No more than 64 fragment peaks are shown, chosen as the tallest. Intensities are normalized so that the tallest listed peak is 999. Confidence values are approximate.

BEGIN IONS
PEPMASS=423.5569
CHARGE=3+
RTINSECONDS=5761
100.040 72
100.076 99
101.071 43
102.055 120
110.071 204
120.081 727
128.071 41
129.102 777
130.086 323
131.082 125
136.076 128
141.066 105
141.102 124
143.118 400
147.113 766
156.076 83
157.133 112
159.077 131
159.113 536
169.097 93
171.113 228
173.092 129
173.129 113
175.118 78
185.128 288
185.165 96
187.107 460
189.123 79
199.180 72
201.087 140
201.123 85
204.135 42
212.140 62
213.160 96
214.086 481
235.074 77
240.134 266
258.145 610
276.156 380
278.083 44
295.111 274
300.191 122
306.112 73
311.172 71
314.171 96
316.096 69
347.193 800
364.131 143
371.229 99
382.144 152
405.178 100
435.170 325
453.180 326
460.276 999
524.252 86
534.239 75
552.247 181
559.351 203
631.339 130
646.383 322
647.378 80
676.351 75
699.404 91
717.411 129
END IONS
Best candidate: FM(ox)SAVASVLAEK
Confidence: near certain
Formula: C56H93N13O18S | Explained intensity: 80% | Source protein: Hemoglobin alpha, subunit D (HBAD, B5FXM1) | Protein positions: 128-139 | Neutral mass: 1267.649 Da | Order not shown by the fragments: F1-M2, S7-V8
Assignments:
- 102.055: imm(E)
- 120.081: imm(F)
- 129.102: y1-18
- 130.086: y1-17
- 131.082: int(SA-28)
- 141.066: int(SA-18)
- 143.118: int(AV-28)
- 147.113: y1
- 157.133: int(LA-28)
- 159.077: int(SA)
- 159.113: int(SV-28)
- 169.097: int(SV-18)
- 171.113: int(AV)
- 173.092: int(AE-28)
- 185.128: int(LA)
- 185.165: int(VL-28)
- 187.107: int(SV)
- 201.087: int(AE)
- 213.160: int(VL)
- 235.074: int(M(ox)S)
- 258.145: y2-18
- 276.156: y2
- 295.111: b2
- 300.191: int(SVL)
- 306.112: int(M(ox)SA)
- 314.171: int(LAE)
- 347.193: y3
- 364.131: b3-18
- 371.229: int(ASVL)
- 382.144: b3
- 405.178: int(M(ox)SAV)
- 435.170: b4-18
- 453.180: b4
- 460.276: y4
- 524.252: a5
- 534.239: b5-18
- 552.247: b5
- 646.383: y6
- 699.404: y7-18
- 717.411: y7

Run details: Species sampled: Taeniopygia guttata. Sample conditions: run type: fraction series; extract: RIPA buffer protein extract, SDS-PAGE in-gel tryptic digest. The enzyme used for digestion was trypsin. Spectra from Q Exactive, fragmentation method HCD.